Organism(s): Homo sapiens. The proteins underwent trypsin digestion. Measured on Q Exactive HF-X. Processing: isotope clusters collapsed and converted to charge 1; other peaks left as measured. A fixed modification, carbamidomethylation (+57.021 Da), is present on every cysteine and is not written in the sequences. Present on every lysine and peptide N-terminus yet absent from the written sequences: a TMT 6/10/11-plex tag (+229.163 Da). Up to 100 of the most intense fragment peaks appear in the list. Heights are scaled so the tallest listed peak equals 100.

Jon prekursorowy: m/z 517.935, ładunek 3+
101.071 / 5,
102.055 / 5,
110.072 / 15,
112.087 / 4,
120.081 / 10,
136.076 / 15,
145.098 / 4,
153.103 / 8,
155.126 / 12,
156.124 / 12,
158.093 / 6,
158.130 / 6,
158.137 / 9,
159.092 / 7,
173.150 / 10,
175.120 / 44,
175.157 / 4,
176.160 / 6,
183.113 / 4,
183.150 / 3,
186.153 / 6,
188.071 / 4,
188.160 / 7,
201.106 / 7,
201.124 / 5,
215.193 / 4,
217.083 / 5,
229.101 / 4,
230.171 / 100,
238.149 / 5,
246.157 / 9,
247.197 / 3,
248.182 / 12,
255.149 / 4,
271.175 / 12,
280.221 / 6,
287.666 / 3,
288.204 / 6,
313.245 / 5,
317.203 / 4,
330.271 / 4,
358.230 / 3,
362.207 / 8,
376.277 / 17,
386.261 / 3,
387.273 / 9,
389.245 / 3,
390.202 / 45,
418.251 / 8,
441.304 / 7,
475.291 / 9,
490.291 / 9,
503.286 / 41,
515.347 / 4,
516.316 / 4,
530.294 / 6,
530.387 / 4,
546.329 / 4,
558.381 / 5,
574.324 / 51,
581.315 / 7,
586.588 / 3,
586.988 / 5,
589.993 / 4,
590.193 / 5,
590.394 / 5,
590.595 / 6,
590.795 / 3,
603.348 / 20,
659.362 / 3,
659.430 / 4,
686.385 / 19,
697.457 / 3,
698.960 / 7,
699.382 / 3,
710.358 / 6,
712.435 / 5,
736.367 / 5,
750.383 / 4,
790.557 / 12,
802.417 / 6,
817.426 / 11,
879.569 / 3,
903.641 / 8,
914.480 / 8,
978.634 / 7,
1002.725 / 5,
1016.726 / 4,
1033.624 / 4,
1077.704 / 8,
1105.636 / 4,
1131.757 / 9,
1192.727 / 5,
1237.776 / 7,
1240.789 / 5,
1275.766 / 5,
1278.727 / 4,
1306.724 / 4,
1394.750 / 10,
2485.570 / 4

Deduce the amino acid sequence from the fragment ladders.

For precursor m/z 517.935 and charge 3+: neutral mass 1550.783 Da.

Reading the y ions from the C-terminus, with water plus a proton (19.018) as the start:
y1 175.120: +156.102 = R
y2 288.204: +113.084 = L/I
y3 387.273: +99.069 = V
y4 516.316: +129.043 = E
y5 603.348: +87.032 = S
y6 750.383: +147.035 = M(+15.99)
What remains between the final y ion and the whole peptide (MH+)? 801.41 = an open gap

b series, N-terminal residue first, counted from a proton (1.007):
b1 390.202: +389.195 = C(+57.02) with the terminal +229.16
b2 503.286: +113.084 = L/I
b3 574.324: +71.038 = A
b5 802.417: +228.093 = a gap consistent with D + L/I, or E + V, or M + P, or N + N

Together the steps give CLA[gap 228.093]M(+15.99)SEVLR, with each open stretch written as its mass. Any L could be I.

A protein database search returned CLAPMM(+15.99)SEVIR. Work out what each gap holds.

- PM: calculated 228.093, observed 228.093
Calculated mass 1550.782 Da; observed 1550.783 Da.

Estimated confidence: near certain
Peak labels:
ion	m/z
immonium E	102.055
immonium R-NH3	112.087
y1-NH3	158.093
y1	175.120
cleaved tag	230.171
y2-NH3	271.175
y2	288.204
a1	362.207
y3	387.273
b1	390.202
a2	475.291
b2	503.286
y4	516.316
a3	546.329
b3	574.324
y5	603.348
y6-CH4SO	686.385
y6	750.383
b5	802.417
y7-CH4SO	817.426
y8-CH4SO	914.480